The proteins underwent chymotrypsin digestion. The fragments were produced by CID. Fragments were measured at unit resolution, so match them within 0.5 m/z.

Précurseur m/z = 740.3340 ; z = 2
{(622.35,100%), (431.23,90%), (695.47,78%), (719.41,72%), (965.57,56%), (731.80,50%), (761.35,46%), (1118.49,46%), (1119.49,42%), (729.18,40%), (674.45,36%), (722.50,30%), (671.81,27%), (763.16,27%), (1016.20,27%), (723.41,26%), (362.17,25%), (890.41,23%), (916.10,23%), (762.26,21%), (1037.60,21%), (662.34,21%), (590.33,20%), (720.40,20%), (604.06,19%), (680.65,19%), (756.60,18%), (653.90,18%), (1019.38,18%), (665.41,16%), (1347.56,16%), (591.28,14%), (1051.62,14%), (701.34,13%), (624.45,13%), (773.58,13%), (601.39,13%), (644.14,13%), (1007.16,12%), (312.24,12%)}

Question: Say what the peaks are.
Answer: y5 = 590.33, y6 +E = 719.41, b5 = 591.28, b6 +A = 662.34, b7 +V = 761.35, b8 +E = 890.41, b9 +E = 1019.38, b10 +V = 1118.49, b12 +TQ = 1347.56, y6-H2O = 701.34, y3 or a3 = 362.17, p-H2O²⁺ = 731.80, y6+i = 720.40, b7+i = 762.26

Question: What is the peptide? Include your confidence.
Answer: {"EYPSNAVEEVTQN": 0.99}

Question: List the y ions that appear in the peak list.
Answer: y5 and y6.

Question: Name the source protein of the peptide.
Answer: Inter-alpha-trypsin inhibitor heavy chain H4 (ITIH4, Q14624), residues 468 to 480.